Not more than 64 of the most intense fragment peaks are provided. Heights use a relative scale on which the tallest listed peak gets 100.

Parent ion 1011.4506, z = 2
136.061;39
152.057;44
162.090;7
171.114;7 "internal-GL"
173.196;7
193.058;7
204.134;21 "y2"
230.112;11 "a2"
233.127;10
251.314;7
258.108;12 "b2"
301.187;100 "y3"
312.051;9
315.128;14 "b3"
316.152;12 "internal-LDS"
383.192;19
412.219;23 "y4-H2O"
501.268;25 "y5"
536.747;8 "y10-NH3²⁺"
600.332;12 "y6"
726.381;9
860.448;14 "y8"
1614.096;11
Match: QEGLDSSDTDNPYVAEPGK (0.90)
Modifications: none
Chemical formula: C84H128N22O36
Theoretical neutral mass: 2020.8862 Da
Precursor error: +0.2 ppm
Cleavages seen: 7 of 18
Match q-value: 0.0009
Protein match: Uncharacterized protein (AFUA_6G10450, Q4WMB9)
Stretches of unproven order: Q1-E2, L4-N11, P12-Y13, A15-E16, G18-K19

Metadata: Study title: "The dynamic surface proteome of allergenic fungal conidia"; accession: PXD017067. Sample details: strain: CEA10; material: resting conidia. Protein digestion was performed with trypsin. Data acquired on Q Exactive.